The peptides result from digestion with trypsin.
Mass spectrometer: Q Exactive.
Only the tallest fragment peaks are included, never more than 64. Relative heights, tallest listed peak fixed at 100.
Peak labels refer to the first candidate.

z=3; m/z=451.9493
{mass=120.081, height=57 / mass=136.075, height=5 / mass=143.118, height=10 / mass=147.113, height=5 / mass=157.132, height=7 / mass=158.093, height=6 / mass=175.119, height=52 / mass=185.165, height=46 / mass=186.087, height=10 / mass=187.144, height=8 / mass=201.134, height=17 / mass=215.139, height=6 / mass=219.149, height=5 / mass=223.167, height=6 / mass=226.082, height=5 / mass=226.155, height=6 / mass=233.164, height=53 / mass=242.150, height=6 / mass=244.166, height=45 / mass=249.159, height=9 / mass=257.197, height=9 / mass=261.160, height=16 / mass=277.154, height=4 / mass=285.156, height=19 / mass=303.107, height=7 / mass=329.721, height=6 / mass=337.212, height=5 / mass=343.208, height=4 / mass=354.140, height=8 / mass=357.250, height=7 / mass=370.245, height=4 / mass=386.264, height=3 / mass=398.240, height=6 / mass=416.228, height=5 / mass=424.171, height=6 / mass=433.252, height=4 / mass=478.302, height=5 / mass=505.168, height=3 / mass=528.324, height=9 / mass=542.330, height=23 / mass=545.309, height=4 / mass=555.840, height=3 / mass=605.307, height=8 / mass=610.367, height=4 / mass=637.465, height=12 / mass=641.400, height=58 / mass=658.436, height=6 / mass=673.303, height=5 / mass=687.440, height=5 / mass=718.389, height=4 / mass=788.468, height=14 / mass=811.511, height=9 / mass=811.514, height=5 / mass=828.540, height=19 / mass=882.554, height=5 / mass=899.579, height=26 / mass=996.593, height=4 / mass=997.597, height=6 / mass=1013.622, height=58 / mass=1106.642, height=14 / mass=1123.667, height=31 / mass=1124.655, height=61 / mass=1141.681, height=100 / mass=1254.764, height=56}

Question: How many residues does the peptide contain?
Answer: 12 residues in total.

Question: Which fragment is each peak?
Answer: y1 +R 175.119; y5 658.436; y5^2 329.721; y6^2 +I 386.264; y7 +G 828.540; y8 +A 899.579; y9 +N 1013.622; y10 +Q 1141.681; y11 +L 1254.764; y1-17 158.093; y4-17 528.324; y7-17 811.514; y8-17 882.554; y9-17 996.593; y10-18 1123.667; y10-17 1124.655; a2 185.165; int NA 186.087; int LT-28 187.144; int LT 215.139; int LQ 242.150

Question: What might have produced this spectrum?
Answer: VLQNAGILTLRR [99%]

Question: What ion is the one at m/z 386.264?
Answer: The ion y6^2 gives the peak at m/z 386.264; it corresponds to the last 6 residues (ILTLRR), charge 2+.

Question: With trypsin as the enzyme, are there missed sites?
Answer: Missed after R11; count 1.

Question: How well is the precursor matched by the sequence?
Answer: A theoretical m/z of 451.9490 puts the error at +0.6 ppm.

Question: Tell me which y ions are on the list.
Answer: y1, y5, y6, y7, y8, y9, y10 and y11.